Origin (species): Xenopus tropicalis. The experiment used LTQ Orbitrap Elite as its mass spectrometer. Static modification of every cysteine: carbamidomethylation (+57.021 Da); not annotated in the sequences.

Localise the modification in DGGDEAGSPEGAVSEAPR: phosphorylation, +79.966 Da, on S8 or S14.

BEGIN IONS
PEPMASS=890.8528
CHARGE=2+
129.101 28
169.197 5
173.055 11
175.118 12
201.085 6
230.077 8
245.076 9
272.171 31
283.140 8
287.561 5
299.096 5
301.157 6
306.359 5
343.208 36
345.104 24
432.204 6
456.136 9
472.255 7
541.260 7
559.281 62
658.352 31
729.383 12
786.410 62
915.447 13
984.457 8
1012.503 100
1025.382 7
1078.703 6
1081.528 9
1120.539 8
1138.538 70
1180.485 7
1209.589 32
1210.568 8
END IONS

DGGDEAGS[+79.9663]PEGAVSEAPR, with S8 as the site. Looking at y5 at 559.281, y8 at 786.410 and y10 at 1012.503, the match is with S8, not with S14.

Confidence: 0.99
Matched peaks: b2 173.055; y1 175.118; internal EA 201.085; b3 230.077; internal DE 245.076; y2 272.171; y3 343.208; b4 345.104; b5-18 456.136; y4 472.255; internal PEGAVS 541.260; y5 559.281; y6 658.352; y7 729.383; y8 786.410; y9 915.447; y10 1012.503; b12-98 1025.382; y11-98 1081.528; y12-98 1138.538; y13-98 1209.589